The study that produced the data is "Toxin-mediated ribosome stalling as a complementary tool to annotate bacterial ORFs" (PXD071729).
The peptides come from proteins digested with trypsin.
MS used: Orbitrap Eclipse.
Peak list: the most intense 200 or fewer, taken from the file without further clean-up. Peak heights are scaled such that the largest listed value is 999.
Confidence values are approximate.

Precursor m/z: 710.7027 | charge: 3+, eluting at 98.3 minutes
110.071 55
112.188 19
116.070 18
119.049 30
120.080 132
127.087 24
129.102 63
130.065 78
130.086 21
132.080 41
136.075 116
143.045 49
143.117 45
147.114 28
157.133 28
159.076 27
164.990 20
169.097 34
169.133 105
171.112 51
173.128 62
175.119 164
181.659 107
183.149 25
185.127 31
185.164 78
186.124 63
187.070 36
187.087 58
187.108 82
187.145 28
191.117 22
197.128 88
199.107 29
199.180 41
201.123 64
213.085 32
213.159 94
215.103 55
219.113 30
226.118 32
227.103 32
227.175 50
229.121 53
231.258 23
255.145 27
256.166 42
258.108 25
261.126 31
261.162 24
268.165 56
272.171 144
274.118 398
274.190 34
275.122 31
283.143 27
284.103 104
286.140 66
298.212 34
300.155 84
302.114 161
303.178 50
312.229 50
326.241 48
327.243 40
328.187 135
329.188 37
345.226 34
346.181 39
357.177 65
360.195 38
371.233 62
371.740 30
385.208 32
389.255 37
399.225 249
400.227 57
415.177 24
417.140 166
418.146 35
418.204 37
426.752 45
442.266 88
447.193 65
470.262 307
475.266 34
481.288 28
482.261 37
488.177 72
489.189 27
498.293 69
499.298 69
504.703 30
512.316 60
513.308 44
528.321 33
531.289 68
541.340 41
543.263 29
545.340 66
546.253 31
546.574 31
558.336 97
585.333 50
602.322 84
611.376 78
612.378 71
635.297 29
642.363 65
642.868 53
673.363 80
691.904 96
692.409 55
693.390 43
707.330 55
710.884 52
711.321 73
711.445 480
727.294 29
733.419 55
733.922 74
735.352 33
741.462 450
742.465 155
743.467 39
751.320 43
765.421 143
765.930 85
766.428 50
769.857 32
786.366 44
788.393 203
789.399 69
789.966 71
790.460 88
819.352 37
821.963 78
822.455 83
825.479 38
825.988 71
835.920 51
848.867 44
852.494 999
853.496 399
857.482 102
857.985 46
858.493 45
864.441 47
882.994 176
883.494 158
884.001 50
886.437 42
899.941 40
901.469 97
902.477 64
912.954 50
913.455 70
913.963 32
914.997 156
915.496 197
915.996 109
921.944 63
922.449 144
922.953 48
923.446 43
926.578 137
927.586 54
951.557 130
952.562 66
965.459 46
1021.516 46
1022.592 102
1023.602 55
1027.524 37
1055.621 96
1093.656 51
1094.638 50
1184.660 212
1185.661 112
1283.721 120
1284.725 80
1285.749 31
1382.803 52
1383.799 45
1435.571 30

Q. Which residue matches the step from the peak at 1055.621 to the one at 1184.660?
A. The gap amounts to 129.039; the matching residue is glutamate (E) at residue mass 129.043.

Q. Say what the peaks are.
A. 175.12 -> y(1)+ +R, 389.26 -> y(3)+ +IT, 545.34 -> y(5)+ +GV, 741.46 -> y(7)+ +PV, 371.23 -> y(7)++, 926.58 -> y(9)+ +GK, 1055.62 -> y(10)+ +E, 1184.66 -> y(11)+ +E, 1283.72 -> y(12)+ +V, 1382.80 -> y(13)+ +V, 691.90 -> y(13)++, 765.42 -> y(14)++ +M[+15.9949], 821.96 -> y(15)++ +L, 857.48 -> y(16)++ +A, 915.00 -> y(17)++ +D, 302.11 -> b(2)+ +DW, 417.14 -> b(3)+ +D, 488.18 -> b(4)+ +A, 186.12 -> y(3)-H2O++, 733.42 -> y(14)-CH4SO++, 789.97 -> y(15)-CH4SO++, 825.48 -> y(16)-CH4SO++, 882.99 -> y(17)-CH4SO++, 284.10 -> b(2)-H2O+, 274.12 -> a(2)+, 256.17 -> int. VGV, 300.16 -> int. DAL, 346.18 -> int. M[+15.9949]VV, 360.20 -> int. LM[+15.9949]V, 447.19 -> int. DALM[+15.9949], 275.12 -> a(2)+ isotope, 418.15 -> b(3)+ isotope, 692.41 -> y(13)++ isotope, 733.92 -> y(14)-CH4SO++ isotope, 742.47 -> y(7)+ isotope, 743.47 -> y(7)+ 2nd isotope, 765.93 -> y(14)++ isotope, 766.43 -> y(14)++ 2nd isotope, 825.99 -> y(16)-CH4SO++ isotope, 857.99 -> y(16)++ isotope, 858.49 -> y(16)++ 2nd isotope, 883.49 -> y(17)-CH4SO++ isotope, 884.00 -> y(17)-CH4SO++ 2nd isotope, 915.50 -> y(17)++ isotope, 916.00 -> y(17)++ 2nd isotope, 927.59 -> y(9)+ isotope, 1185.66 -> y(11)+ isotope, 1284.73 -> y(12)+ isotope, 1383.80 -> y(13)+ isotope

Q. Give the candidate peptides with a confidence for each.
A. DWDALM[+15.9949]VVEEGKPVGVITR (firm)
Likely also present: DVLAAVPGLPVVDR, 2+, precursor 710.91. Ions: 215.10 -> b(2)+, 328.19 -> b(3)+, 399.23 -> b(4)+, 470.26 -> b(5)+, 585.33 -> y(5)+, 852.49 -> y(8)+, 951.56 -> y(9)+